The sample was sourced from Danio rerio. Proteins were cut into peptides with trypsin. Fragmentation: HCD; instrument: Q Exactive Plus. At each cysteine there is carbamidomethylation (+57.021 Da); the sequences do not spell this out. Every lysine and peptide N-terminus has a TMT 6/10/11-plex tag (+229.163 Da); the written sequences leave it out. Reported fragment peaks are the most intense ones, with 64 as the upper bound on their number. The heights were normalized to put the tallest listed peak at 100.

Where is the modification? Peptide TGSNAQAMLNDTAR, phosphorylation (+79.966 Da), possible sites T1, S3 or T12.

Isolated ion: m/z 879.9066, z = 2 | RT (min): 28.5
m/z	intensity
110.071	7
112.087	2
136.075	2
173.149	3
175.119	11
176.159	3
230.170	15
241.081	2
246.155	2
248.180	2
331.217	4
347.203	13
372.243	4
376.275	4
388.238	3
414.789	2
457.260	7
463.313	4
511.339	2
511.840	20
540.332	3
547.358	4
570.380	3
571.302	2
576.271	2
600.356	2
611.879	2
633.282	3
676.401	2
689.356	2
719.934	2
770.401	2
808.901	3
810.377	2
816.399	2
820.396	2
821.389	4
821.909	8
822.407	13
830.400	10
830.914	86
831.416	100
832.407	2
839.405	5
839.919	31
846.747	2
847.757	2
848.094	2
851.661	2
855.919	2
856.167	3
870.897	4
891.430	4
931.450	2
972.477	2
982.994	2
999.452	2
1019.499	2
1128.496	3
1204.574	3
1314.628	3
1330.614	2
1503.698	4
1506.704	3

The modified site is S3, giving TGS(ph)NAQAMLNDTAR. Ion(s) b1+ at 331.217 and b2+ at 388.238: match for S3, no match for T1. When tested against y3+ at 347.203, y8+ at 891.430 and y11+ at 1204.574, the placement at S3 holds and the placement at T12 does not.

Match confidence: 99%
Matched peaks: 831.42 p-H3PO4++ isotope, 830.91 p-H3PO4++, 230.17 cleaved tag, 347.20 y3+, 175.12 y1+, 457.26 b3-H3PO4+, 331.22 b1+, 870.90 p-H2O++, 891.43 y8+, 1204.57 y11+, 1314.63 b11-H3PO4+, 388.24 b2+, 571.30 b4-H3PO4+, 246.16 y2+, 820.40 y7+, 689.36 y6+, 770.40 b6-H3PO4+, 1019.50 y9+, 112.09 Imm-R-NH3, 576.27 y5+, 1330.61 y13-H3PO4+, 972.48 b8-H3PO4+